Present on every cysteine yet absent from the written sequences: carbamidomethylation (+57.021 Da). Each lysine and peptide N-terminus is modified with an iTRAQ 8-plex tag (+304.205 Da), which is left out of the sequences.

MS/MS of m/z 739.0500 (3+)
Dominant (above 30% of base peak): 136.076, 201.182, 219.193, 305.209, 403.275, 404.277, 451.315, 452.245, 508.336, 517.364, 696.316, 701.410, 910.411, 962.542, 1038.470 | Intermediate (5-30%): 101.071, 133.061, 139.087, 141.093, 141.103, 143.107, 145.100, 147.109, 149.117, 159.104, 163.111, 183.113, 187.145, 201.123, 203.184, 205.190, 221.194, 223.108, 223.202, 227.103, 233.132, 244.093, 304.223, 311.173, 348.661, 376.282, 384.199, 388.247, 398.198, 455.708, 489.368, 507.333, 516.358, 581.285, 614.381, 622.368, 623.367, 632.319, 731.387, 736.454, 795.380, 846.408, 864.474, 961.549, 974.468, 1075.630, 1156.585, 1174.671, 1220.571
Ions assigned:
ion	m/z
y1	451.315
y2	614.381
y3	701.410
y4	864.474
b1	452.245
b2	581.285
b3	696.316
b4	795.380
b5	910.411
b6	1038.470
b3-64	632.319
b4-64	731.387
b5-64	846.408
b6-64	974.468
b8-18	1220.571
Q immonium	101.071
Y immonium	136.076
cleaved tag	305.209
Top hit: M[Oxidation]EDVDQVTLYSYK (0.99)
PTMs: oxidation on M1
Elemental formula: C84[13C]14H155N21[15N]2O32S
Explained intensity: 37%
Backbone bonds with an ion: 10 of 12

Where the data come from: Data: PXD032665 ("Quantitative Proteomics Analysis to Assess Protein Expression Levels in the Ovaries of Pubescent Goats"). This sample is of Capra hircus origin. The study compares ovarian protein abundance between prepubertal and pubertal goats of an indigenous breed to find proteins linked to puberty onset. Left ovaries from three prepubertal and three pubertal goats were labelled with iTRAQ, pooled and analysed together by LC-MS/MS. Conditions of this sample: strain: Anhui white goat; material: ovary; itraq mix: prepubertal and pubertal ovaries. Digestion was done with trypsin. The peptides were measured on Q Exactive HF.